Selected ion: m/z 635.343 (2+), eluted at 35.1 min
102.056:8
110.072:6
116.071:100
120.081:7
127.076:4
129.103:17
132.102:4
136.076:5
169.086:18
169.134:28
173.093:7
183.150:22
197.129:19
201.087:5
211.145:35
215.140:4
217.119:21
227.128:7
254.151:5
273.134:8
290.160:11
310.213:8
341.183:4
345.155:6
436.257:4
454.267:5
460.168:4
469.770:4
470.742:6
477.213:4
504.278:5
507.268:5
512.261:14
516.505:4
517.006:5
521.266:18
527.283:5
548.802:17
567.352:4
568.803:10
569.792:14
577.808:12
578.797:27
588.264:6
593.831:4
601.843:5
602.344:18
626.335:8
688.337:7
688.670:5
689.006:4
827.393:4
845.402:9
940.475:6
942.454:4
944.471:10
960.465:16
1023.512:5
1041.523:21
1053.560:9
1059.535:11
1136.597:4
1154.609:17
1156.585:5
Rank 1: IPVGSLKNEDTP
Confidence in the match: 99%
Chemical formula: C55H92N14O20; Monoisotopic mass: 1268.6612 Da; Matched intensity: 64%; Cleavages seen: 8 of 11; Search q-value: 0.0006; Protein match: Secretogranin-2 (Scg2, Q03517); Position in protein: 569-580; Organism: Mus musculus; Measured neutral mass: 1268.671 Da; Order not fixed by the main ion series: G4-S5, K7-E9
Explained peaks: 116.07 (y1), 217.12 (y2), 960.47 (y9), 1059.54 (y10), 1156.59 (y11), 578.80 (y11(2+)), 211.15 (b2), 310.21 (b3), 454.27 (b5), 567.35 (b6), 469.77 (b9(2+)), 1053.56 (b10), 527.28 (b10(2+)), 1154.61 (b11), 577.81 (b11(2+)), 942.45 (y9-H2O), 1041.52 (y10-H2O), 521.27 (y10-H2O(2+)), 569.79 (y11-H2O(2+)), 436.26 (b5-H2O), 1136.60 (b11-H2O), 568.80 (b11-H2O(2+)), 183.15 (a2), 626.34 (precursor-H2O(2+)), 169.13 (PV-CO internal), 197.13 (PV internal), 254.15 (PVG internal), 341.18 (PVGS internal), 460.17 (NEDT internal), 102.06 (immonium E)

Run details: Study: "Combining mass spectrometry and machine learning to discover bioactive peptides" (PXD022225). Sample organism: Mus musculus. Recorded for this sample: material: brain; strain: C57BL/KS; genotype: Lepr db/+; health: lean control; time: age 15 weeks. Protease: none. Fragmentation: HCD.